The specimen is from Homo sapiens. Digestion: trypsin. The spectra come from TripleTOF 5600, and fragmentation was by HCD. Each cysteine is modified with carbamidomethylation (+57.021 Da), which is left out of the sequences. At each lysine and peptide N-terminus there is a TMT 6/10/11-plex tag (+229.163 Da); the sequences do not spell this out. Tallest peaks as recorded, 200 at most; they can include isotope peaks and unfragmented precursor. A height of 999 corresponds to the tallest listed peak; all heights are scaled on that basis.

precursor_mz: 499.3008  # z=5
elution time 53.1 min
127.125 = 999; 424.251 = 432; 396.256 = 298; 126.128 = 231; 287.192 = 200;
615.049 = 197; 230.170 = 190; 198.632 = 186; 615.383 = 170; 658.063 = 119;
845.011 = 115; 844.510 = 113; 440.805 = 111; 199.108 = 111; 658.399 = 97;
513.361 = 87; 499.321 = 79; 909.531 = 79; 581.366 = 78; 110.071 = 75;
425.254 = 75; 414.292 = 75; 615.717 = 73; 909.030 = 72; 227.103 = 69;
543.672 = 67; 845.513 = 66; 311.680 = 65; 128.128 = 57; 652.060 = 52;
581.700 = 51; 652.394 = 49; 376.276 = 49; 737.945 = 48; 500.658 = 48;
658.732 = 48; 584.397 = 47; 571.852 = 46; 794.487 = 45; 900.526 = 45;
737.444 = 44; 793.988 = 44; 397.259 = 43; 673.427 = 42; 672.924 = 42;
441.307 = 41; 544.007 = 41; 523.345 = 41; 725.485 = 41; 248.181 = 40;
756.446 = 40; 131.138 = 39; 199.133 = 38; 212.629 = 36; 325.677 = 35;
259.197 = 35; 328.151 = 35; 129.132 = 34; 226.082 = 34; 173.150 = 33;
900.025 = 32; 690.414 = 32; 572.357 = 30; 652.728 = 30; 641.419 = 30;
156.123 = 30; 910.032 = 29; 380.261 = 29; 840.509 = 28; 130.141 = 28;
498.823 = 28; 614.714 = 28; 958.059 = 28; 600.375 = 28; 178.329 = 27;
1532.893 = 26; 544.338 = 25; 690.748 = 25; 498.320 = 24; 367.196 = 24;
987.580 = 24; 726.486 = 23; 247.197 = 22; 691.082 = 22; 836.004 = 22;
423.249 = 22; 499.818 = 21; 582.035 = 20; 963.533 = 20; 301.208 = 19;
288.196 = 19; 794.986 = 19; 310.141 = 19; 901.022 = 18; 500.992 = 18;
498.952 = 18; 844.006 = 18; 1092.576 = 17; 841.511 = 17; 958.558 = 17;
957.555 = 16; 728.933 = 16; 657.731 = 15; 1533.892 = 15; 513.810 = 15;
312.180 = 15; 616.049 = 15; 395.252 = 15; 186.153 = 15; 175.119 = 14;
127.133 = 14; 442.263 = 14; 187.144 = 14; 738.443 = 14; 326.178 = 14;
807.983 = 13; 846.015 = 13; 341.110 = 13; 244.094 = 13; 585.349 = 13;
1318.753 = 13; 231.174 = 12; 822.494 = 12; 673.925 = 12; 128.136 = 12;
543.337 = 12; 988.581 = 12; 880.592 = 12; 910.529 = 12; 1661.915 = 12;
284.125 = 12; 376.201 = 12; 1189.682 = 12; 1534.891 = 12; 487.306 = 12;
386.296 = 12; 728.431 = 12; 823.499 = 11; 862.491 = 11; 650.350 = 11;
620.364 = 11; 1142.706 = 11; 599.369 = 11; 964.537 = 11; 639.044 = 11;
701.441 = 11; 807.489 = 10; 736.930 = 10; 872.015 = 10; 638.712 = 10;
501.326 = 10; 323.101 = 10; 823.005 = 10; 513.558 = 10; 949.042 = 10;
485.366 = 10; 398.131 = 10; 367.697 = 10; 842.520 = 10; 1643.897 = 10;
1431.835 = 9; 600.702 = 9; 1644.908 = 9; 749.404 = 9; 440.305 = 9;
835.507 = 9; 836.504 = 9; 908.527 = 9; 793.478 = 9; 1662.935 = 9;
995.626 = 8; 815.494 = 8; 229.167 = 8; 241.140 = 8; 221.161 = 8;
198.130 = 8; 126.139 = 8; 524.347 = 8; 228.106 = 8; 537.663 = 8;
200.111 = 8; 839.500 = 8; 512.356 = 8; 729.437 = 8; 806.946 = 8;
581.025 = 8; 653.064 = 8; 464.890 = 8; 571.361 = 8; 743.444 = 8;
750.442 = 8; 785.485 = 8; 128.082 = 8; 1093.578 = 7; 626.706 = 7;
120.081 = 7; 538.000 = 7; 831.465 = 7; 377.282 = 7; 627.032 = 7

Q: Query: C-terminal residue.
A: Lysine (K).

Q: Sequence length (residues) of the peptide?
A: 13 residues in total.

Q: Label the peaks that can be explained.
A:
110.071,Imm-H
120.081,Imm-F
126.128,reporter ion
127.125,reporter ion
127.133,reporter ion
128.128,reporter ion
128.136,reporter ion
129.132,reporter ion
130.141,reporter ion
131.138,reporter ion
199.108,internal PE-CO
200.111,internal PE-CO isotope
212.629,b2++
227.103,internal PE
228.106,internal PE isotope
230.170,whole tag
231.174,whole tag isotope
259.197,a1
287.192,b1
288.196,b1 isotope
310.141,internal PET-H2O
325.677,b4++
326.178,b4++ isotope
328.151,internal PET
367.196,b5-H2O++
367.697,b5-H2O++ isotope
376.201,b5++
376.276,y1
377.282,y1 isotope
396.256,a2
397.259,a2 isotope
424.251,b2
425.254,b2 isotope
440.805,y3++
441.307,y3++ isotope
487.306,internal EK
523.345,y2
524.347,y2 isotope
543.672,y7+++
544.007,y7+++ isotope
544.338,y7+++ 2nd isotope
571.852,y5++
572.357,y5++ isotope
581.366,y8+++
581.700,y8+++ isotope
582.035,y8+++ 2nd isotope
615.049,y9+++
615.383,y9+++ isotope
615.717,y9+++ 2nd isotope
616.049,y9+++ 3rd isotope
620.364,internal KFD
650.350,b4
658.063,y10+++
658.399,y10+++ isotope
658.732,y10+++ 2nd isotope
690.414,y11+++
690.748,y11+++ isotope
691.082,y11+++ 2nd isotope
701.441,internal TLEK
749.404,internal EKFD
806.946,b10++
995.626,y4
1142.706,y5

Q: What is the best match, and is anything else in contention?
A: {"GHPETLEKFDKFK": "99%"}

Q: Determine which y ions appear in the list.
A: y1, y2, y3, y4, y5, y7, y8, y9, y10 and y11.

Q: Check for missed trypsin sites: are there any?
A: 2, located after K8 and K11.

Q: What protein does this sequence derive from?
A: Myoglobin (MB, P02144), residues 36 to 48; the same sequence is also encoded elsewhere (other genes: 1).

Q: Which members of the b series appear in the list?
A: b1, b2, b4, b5 and b10.